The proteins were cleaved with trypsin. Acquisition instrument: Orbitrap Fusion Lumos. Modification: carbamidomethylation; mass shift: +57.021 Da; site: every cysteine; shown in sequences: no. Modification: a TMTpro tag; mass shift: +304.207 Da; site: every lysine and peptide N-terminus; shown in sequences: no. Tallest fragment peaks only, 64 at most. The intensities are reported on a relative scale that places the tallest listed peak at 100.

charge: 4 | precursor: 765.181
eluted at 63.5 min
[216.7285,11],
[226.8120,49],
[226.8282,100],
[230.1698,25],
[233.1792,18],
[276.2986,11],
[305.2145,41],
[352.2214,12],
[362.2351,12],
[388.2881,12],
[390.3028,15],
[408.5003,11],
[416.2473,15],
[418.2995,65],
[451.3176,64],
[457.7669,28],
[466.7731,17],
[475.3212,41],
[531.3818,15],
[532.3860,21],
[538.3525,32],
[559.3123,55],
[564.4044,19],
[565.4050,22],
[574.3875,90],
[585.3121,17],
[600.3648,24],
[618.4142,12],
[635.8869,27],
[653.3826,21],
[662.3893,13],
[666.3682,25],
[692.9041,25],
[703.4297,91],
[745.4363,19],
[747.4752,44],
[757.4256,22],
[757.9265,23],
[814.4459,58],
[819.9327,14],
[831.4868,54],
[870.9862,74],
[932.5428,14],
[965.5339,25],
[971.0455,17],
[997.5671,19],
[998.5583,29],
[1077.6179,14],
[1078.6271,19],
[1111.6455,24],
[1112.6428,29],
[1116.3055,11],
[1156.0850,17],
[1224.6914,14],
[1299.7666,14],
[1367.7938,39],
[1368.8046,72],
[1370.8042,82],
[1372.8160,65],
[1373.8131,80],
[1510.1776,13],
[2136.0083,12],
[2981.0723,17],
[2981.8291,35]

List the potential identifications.
GLVEQTNASLLNENANKDSK - very strong

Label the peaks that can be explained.
* 451.3176 = y1 +K
* 538.3525 = y2 +S
* 653.3826 = y3 +D
* 600.3648 = y5^2+ +NK
* 635.8869 = y6^2+ +A
* 692.9041 = y7^2+ +N
* 757.4256 = y8^2+ +E
* 814.4459 = y9^2+ +N
* 870.9862 = y10^2+ +L
* 971.0455 = y12^2+ +SL
* 362.2351 = b1 +G
* 475.3212 = b2 +L
* 574.3875 = b3 +V
* 703.4297 = b4 +E
* 831.4868 = b5 +Q
* 932.5428 = b6 +T
* 997.5671 = y13-H2O^2+
* 305.2145 = whole tag
* 757.9265 = y8^2+ M+1

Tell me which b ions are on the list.
b1, b2, b3, b4, b5 and b6.

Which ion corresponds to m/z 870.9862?
m/z 870.9862 = y10^2+; the last 10 residues (LNENANKDSK), charge 2+.

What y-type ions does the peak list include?
y1, y2, y3, y5, y6, y7, y8, y9, y10 and y12.

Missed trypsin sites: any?
Yes; the enzyme missed 1, after K17.